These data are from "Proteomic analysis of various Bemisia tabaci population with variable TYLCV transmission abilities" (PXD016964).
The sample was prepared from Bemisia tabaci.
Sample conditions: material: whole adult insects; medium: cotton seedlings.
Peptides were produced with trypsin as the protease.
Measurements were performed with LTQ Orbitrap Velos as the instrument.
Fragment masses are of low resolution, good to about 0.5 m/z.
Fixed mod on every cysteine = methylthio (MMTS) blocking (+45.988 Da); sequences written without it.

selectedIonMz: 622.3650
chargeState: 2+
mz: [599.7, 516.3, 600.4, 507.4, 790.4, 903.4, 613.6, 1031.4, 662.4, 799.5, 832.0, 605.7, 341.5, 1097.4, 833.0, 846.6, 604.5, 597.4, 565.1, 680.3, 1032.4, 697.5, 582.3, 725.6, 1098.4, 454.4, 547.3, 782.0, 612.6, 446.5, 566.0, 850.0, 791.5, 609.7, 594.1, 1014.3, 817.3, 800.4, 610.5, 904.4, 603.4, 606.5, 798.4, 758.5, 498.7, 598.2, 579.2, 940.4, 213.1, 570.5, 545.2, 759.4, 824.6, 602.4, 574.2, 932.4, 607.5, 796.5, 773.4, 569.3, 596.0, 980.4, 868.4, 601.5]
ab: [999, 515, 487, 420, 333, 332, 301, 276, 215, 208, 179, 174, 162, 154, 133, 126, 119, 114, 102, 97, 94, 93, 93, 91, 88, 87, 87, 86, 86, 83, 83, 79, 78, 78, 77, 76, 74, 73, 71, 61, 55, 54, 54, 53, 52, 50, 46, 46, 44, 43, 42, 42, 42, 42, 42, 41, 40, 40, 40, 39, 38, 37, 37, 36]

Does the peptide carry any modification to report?
None.

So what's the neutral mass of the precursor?
Using (m/z − 1.00728) × 2, the mass is 1242.715 Da.

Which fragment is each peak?
516.3 y9^2; 507.4 y9-18^2; 790.4 y7; 903.4 y8; 613.6 precursor-18^2; 1031.4 y9; 662.4 y6; 1097.4 b10; 680.3 b6-17; 1032.4 y9 13C; 697.5 b6; 582.3 b5; 1098.4 b10 13C; 454.4 b4; 547.3 y5; 791.5 y7 13C; 904.4 y8 13C; 798.4 b7; 213.1 b2; 773.4 y7-17; 980.4 b9-18; 868.4 b8-17

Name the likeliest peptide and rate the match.
  LVQLQDTSLVK (prob. 0.99)

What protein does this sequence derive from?
DRBM domain-containing protein (BEMITA_LOCUS9464, A0A9P0C9C2), residues 320 to 330; number of other genes with the same peptide: 1.

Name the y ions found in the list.
y5, y6, y7, y8 and y9.

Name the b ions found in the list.
b2, b4, b5, b6, b7 and b10.